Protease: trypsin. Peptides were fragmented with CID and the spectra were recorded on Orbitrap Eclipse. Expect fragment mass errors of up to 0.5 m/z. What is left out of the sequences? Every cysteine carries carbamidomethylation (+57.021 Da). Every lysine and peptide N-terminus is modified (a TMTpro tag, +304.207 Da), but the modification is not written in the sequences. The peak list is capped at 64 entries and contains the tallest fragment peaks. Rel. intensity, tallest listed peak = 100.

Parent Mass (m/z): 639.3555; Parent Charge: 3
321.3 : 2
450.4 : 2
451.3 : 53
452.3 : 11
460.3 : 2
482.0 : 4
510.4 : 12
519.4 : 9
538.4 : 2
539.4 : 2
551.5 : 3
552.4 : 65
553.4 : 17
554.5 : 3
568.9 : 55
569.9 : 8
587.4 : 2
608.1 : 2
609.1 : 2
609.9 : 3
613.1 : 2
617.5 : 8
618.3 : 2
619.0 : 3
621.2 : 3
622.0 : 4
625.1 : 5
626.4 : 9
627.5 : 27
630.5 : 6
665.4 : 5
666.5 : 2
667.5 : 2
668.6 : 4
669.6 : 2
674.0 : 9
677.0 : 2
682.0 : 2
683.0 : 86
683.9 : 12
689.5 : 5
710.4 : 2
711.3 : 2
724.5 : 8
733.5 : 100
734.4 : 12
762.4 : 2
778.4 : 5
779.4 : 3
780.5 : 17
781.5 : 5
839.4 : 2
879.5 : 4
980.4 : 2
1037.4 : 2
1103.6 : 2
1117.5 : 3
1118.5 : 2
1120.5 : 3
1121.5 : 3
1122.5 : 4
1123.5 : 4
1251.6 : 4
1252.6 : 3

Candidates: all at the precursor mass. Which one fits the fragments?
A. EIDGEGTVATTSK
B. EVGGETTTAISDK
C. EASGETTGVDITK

Best fit: C

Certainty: 0.99
Peak assignments:
451.3  y1
552.4  y2
665.4  y3
780.5  y4
778.4  b5
980.4  b7
1037.4  b8
568.9  b9^2
1251.6  b10
626.4  b10^2
683.0  b11^2
733.5  b12^2
674.0  b11-H2O^2
510.4  b8-H2O^2 or y7-H2O^2
519.4  b8^2 or y7^2
452.3  y1 13C
553.4  y2 13C
666.5  y3 13C
779.4  b5 13C
781.5  y4 13C
1252.6  b10 13C